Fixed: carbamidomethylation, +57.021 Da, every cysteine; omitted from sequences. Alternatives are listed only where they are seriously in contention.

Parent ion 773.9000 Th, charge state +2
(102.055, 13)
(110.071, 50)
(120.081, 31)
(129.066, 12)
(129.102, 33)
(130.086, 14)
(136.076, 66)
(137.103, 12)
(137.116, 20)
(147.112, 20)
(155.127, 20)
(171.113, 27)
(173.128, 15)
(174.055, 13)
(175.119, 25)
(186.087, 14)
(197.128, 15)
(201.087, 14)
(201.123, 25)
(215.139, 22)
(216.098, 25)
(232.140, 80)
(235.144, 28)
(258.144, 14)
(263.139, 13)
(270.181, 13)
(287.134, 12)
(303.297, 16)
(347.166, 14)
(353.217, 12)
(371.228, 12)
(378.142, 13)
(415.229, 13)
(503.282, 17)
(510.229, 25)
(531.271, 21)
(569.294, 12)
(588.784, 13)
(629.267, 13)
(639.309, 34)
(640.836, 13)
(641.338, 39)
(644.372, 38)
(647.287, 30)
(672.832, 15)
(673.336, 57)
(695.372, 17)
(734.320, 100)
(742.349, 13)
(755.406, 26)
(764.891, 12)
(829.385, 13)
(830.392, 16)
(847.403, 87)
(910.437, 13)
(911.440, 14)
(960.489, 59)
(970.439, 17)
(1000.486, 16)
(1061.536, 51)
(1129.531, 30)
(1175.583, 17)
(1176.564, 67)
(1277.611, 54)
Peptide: LGVTN(deam)TIISHYDGR
Confidence: 90%
Next best: none in contention
Mods: deamidation on N5; Theoretical neutral mass: 1545.7787 Da; Intensity explained: 57%; Bonds covered: 12 of 13; Protein match: 28S rRNA (cytosine(4447)-C(5))-methyltransferase (NOP2, P46087); Taxon: Homo sapiens; Order taken from the database: L1-G2
Marked peaks: 110.071 H immonium, 136.076 Y immonium, 171.113 b2, 173.128 internal VT-CO, 175.119 y1, 197.128 internal TI-H2O, 201.123 internal VT, 215.139 internal TI, 232.140 y2, 258.144 internal GVT, 270.181 b3, 347.166 y3, 353.217 b4-H2O, 371.228 b4, 510.229 y4, 531.271 y9++, 569.294 b6-H2O, 588.784 y10++, 639.309 y11++, 647.287 y5, 734.320 y6, 764.891 p-H2O++, 847.403 y7, 960.489 y8, 1061.536 y9, 1176.564 y10, 1277.611 y11

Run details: The sample was taken from Homo sapiens. Recorded for this sample: strain: HEK293; material: cells; extract: total proteome; method: SILAC labelling; fraction: 14. Enzyme: trypsin. How were the ions fragmented? By HCD.